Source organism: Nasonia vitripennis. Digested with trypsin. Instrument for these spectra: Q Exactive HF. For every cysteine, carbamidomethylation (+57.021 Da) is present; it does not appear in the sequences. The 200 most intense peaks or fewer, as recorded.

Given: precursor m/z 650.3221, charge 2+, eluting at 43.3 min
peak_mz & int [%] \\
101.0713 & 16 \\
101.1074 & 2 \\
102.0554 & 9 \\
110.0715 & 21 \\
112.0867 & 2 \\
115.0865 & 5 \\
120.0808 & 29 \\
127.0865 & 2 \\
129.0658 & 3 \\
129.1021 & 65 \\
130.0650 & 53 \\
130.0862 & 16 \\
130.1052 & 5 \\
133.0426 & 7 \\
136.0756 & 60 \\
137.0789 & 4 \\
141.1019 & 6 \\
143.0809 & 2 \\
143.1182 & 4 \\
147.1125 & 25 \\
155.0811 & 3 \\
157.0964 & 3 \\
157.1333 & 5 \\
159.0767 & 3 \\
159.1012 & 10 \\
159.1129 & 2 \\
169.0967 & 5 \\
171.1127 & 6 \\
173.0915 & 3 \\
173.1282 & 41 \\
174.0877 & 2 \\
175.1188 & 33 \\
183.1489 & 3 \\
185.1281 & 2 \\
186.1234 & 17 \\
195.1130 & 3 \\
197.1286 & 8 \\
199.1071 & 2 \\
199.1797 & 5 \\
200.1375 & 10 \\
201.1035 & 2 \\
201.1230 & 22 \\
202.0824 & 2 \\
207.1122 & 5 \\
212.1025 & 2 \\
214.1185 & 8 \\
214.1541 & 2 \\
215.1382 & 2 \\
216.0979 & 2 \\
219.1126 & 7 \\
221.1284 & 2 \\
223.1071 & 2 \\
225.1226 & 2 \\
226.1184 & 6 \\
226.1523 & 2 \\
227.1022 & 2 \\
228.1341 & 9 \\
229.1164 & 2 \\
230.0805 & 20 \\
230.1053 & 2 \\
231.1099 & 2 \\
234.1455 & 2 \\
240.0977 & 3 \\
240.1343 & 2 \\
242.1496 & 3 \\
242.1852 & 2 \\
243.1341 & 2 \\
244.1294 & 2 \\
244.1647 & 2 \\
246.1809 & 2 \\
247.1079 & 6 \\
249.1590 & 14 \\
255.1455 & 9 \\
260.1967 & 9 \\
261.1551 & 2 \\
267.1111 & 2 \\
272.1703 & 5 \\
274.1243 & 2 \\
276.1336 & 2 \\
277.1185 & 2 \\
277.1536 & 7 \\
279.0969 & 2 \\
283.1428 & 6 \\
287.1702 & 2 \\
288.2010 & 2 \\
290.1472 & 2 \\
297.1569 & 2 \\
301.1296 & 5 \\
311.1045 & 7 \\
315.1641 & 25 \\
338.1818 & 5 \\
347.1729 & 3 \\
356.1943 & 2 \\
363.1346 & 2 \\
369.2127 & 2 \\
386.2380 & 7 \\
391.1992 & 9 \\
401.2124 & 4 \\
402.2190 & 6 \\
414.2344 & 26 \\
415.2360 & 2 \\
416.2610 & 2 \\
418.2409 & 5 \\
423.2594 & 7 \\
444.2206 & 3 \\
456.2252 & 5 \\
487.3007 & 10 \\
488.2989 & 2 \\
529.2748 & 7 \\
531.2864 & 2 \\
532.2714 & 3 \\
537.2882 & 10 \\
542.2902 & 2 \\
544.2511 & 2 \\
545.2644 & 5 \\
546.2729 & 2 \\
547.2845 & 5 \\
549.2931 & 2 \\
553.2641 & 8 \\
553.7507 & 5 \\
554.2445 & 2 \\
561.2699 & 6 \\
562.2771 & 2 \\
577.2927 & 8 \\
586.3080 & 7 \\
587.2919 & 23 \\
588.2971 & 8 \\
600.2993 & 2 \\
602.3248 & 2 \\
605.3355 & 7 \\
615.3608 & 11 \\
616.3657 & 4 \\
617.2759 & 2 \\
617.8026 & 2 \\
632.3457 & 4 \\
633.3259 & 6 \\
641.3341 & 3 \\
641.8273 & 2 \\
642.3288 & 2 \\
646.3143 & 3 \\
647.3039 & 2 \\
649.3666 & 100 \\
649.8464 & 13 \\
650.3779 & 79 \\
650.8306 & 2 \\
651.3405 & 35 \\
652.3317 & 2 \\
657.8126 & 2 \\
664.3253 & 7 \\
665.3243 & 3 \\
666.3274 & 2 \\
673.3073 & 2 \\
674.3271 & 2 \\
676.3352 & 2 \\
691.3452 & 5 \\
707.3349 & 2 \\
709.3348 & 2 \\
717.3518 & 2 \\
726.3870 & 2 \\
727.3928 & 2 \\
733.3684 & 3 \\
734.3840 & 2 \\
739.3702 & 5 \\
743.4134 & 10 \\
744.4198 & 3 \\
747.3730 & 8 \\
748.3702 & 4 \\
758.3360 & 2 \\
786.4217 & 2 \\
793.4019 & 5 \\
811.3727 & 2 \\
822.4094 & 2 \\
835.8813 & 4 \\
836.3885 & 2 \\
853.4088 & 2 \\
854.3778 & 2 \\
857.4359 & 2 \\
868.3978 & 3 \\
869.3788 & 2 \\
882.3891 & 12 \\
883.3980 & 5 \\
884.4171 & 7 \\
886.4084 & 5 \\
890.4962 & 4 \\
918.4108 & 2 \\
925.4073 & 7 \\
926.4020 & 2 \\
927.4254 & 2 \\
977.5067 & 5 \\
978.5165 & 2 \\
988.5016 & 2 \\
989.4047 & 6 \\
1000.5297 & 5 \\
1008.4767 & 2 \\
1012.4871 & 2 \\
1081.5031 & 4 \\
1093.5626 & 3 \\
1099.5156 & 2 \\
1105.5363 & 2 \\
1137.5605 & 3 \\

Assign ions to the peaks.
mz,ion
175.1188,y1
290.1472,y2
418.2409,y3
886.4084,y6
1099.5156,y8
201.1230,b2
315.1641,b3
414.2344,b4
577.2927,b5
664.3253,b6
882.3891,b7
401.2124,y3-NH3
868.3978,y6-H2O
869.3788,y6-NH3
1081.5031,y8-H2O
297.1569,b3-H2O
646.3143,b6-H2O
647.3039,b6-NH3
173.1282,a2
287.1702,a3
386.2380,a4
101.1074,imm. K
112.0867,imm. R-NH3
136.0756,imm. Y
137.0789,imm. Y 13C
415.2360,b4 13C
665.3243,b6 13C
666.3274,b6 13C2
883.3980,b7 13C

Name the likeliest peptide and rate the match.
1. SLNVYSW[Dioxidation]KDR (85%)

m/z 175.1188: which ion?
What appears at m/z 175.1188 is y1, namely the last residue (R), charge 1+.

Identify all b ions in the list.
b2, b3, b4, b5, b6 and b7.

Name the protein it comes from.
Methanethiol oxidase (A0A7M7ISD1), residues 233 to 242 (not unique: other genes encoding it, 6).